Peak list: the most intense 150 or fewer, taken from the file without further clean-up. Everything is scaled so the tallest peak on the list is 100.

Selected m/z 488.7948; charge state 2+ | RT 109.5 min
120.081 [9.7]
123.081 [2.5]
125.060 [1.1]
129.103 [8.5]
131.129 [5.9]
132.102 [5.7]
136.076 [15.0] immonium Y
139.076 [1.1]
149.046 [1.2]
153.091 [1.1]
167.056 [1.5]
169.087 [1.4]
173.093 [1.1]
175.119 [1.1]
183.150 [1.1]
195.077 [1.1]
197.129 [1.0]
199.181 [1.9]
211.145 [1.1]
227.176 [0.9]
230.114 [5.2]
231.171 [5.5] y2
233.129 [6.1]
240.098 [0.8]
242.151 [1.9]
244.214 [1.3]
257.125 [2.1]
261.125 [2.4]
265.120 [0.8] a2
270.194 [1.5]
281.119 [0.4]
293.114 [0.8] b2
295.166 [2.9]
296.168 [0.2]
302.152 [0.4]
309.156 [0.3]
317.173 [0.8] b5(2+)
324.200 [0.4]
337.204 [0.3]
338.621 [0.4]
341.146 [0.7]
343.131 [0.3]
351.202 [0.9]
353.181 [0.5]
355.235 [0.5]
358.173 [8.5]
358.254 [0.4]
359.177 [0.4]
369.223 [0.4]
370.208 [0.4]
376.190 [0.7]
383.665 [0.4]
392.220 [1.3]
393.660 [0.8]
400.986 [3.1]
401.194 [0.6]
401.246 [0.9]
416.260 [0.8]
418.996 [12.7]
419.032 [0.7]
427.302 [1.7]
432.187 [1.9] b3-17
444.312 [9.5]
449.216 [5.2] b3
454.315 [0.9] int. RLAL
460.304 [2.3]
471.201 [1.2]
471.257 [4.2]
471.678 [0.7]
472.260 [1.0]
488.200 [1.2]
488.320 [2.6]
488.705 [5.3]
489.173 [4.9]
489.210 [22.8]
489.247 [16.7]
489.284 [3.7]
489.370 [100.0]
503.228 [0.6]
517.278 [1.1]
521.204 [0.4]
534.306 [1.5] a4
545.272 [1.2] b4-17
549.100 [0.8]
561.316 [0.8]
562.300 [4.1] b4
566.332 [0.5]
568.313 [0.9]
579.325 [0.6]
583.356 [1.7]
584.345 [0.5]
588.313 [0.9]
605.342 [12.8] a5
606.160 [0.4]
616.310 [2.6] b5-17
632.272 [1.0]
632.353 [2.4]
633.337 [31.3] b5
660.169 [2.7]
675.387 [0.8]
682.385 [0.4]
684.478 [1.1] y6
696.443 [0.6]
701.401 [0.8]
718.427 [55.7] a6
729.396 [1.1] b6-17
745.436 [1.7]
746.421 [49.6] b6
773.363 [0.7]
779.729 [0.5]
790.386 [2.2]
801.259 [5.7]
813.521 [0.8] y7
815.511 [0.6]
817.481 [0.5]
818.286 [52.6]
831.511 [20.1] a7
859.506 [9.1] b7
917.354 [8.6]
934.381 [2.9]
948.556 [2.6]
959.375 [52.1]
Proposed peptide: YERLALLV (prob. 99%)
PTMs: none; Precursor mass error: -0.3 ppm; Matched intensity: 34%; Cleavages seen: 7 of 7; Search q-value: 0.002; Organism: Homo sapiens

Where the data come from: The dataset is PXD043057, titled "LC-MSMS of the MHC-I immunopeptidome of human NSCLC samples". The biological source of the sample is Homo sapiens. Measurement was carried out with no protease digestion. Spectra from orbitrap.